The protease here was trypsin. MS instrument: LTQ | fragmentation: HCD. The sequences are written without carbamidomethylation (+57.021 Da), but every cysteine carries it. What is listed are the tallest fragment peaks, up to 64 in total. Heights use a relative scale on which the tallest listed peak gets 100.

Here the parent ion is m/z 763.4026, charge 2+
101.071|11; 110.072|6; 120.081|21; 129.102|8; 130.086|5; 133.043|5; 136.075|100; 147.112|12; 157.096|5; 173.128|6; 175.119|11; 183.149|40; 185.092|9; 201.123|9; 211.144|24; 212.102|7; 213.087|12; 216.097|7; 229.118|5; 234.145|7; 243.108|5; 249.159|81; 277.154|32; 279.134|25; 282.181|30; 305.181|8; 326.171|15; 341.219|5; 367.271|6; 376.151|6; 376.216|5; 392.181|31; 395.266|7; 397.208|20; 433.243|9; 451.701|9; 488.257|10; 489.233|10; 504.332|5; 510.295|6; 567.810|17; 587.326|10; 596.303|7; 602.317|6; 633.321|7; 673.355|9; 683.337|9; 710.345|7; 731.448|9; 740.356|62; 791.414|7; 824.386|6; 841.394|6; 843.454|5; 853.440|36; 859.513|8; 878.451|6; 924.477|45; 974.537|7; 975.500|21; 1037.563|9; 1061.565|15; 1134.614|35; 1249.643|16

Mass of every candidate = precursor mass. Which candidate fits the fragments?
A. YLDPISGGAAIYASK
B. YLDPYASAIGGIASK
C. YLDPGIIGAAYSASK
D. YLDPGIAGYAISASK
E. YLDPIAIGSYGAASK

Option E.

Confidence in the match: very high
Labelled peaks: 147.112 [y1+]; 234.145 [y2+]; 305.181 [y3+]; 376.216 [y4+]; 433.243 [y5+]; 596.303 [y6+]; 683.337 [y7+]; 740.356 [y8+]; 853.440 [y9+]; 924.477 [y10+]; 1037.563 [y11+]; 1134.614 [y12+]; 567.810 [y12++]; 1249.643 [y13+]; 277.154 [b2+]; 392.181 [b3+]; 489.233 [b4+]; 602.317 [b5+]; 673.355 [b6+]; 843.454 [b8+]; 129.102 [y1-H2O+]; 130.086 [y1-NH3+]; 249.159 [a2+]; 183.149 [int. PI-CO]; 185.092 [int. DP-CO]; 201.123 [int. LD-CO]; 211.144 [int. PI]; 213.087 [int. DP]; 229.118 [int. LD]; 282.181 [int. PIA]; 326.171 [int. LDP]; 395.266 [int. PIAI]; 397.208 [int. DPIA]; 136.075 [immonium Y]